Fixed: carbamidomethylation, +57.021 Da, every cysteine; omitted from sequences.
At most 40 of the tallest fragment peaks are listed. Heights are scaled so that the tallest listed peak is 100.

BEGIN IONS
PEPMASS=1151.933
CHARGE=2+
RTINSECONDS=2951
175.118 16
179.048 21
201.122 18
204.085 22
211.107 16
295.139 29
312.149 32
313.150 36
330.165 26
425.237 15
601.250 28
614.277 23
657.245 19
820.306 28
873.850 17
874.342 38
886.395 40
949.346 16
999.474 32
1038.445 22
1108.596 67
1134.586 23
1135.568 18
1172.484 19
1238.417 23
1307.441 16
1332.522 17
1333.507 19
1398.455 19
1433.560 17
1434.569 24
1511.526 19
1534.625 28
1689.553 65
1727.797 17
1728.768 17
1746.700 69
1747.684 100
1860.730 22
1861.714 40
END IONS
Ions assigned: 1689.553 y_12; 1434.569 b_12+i; 614.277 b_6; 179.048 y_1; 1433.560 b_12
Best candidate: VSDPSQPCDFHYECECIC
Chance of being right: 0.60
Could also be: none found
Observed mass: 2301.851 Da

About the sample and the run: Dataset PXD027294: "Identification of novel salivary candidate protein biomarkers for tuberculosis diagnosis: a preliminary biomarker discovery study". This one is from Homo sapiens. Salivary proteins methanol/chloroform precipitated, FASP trypsin digestion, C18 desalting; nanoLC C18 (60 min 6-40% acetonitrile gradient) on Q Exactive Orbitrap, top-10 data-dependent acquisition, positive mode. Experimental condition: material: saliva. Proteins were subjected to digestion with trypsin. MS/MS on Q Exactive, fragmentation by HCD.